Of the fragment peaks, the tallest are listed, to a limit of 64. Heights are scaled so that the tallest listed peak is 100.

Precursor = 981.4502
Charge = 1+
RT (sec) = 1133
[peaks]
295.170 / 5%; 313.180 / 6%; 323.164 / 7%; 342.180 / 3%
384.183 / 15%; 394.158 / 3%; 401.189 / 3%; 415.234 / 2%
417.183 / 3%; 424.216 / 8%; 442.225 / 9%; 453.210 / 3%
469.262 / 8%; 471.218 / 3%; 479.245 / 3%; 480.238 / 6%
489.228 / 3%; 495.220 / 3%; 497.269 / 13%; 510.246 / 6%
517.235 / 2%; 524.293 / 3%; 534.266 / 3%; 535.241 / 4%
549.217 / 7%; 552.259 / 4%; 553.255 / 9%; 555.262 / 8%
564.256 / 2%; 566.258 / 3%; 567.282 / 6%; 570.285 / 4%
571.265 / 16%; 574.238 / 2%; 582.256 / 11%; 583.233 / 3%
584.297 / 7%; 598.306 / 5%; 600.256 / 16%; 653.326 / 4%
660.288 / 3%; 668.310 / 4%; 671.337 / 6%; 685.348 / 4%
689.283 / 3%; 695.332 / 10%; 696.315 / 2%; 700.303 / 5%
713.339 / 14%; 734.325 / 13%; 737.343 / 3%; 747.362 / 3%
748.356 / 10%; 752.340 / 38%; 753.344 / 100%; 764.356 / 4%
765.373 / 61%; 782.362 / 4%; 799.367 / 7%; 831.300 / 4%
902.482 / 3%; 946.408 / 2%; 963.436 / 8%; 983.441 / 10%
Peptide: SEPSAQLSY
Match confidence: 99%
Modified residues: none; Calculated monoisotopic mass: 980.4451 Da; Mass error: -2.2 ppm; Bonds covered: 5 of 8; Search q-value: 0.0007; Protein: Exocyst complex component 4 (EXOC4, Q96A65); Species: Homo sapiens; Residues whose order the peaks leave open: S1-E2, S4-A5, S8-Y9
Peak assignments: 313.18 [int(AQL)], 384.18 [int(PSAQ)], 497.27 [int(PSAQL)], 510.25 [y4], 564.26 [y5-NH3], 582.26 [b6-H2O], 583.23 [b6-NH3], 584.30 [int(PSAQLS)], 600.26 [b6], 668.31 [y6], 685.35 [a7], 695.33 [b7-H2O], 696.32 [b7-NH3], 713.34 [b7], 747.36 [y7-H2O], 748.36 [y7-NH3], 765.37 [y7], 782.36 [b8-H2O], 963.44 [prec-H2O]

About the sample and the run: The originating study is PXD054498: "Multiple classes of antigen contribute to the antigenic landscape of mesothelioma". Biological source: Homo sapiens. Sample details: material: pleural effusion cells; clinical group: epithelioid malignant pleural mesothelioma; extract: HLA class I peptides (W6/32 immunoprecipitation). Keep in mind that nobody digested this sample with a protease before measuring it. The mass spectrometer used for acquisition was Bruker Daltonics timsTOF series.